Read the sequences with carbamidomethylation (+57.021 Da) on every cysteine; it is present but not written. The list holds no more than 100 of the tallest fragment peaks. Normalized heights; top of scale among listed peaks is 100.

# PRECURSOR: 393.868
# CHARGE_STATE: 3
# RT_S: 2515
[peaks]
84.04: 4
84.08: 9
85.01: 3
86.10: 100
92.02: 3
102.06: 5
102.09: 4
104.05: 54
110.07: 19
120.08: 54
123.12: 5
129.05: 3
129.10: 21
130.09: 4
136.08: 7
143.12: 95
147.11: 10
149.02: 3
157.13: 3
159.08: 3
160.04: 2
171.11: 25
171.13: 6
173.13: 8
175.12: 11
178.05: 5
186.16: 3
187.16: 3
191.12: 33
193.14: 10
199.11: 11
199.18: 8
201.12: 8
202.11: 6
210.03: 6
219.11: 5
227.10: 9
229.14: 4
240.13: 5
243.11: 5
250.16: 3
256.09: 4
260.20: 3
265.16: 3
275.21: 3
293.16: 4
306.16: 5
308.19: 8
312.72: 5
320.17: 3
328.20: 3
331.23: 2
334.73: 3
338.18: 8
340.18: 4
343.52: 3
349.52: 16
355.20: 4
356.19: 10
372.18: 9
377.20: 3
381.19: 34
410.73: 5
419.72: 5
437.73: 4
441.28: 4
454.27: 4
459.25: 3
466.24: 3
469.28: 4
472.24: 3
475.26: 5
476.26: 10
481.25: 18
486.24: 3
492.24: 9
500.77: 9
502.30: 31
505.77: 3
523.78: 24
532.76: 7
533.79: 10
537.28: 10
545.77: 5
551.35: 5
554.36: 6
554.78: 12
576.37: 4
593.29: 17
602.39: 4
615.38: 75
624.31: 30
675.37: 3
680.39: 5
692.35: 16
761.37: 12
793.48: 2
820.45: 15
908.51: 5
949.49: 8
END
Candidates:
1. AFSLHSSFQR 99%
Modified residues: none
Monoisotopic mass: 1178.5833 Da
Bond coverage: 7 of 9
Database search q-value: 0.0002
Species: Homo sapiens
Observed mass: 1178.582 Da
Order not shown by the fragments: S7-Q9
Peak labels: 84.04: imm. Q-NH3; 86.10: imm. L/I; 110.07: imm. H; 120.08: imm. F; 175.12: y1; 191.12: a2; 219.11: b2; 320.17: internal-SLH-H2O; 338.18: internal-SLH; 372.18: y6-H2O++; 381.19: y6++; 437.73: y7++; 472.24: y8-H2O++; 481.25: y8++; 537.28: y4; 545.77: y9-H2O++; 554.78: y9++; 624.31: y5; 761.37: y6

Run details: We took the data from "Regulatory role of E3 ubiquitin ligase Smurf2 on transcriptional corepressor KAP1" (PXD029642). The origin of the sample is Homo sapiens. Conditions of this sample: strain: HEK293T; material: cells; genotype: FLAG-KAP1 overexpression. Digested with trypsin. Acquired on Q Exactive with HCD.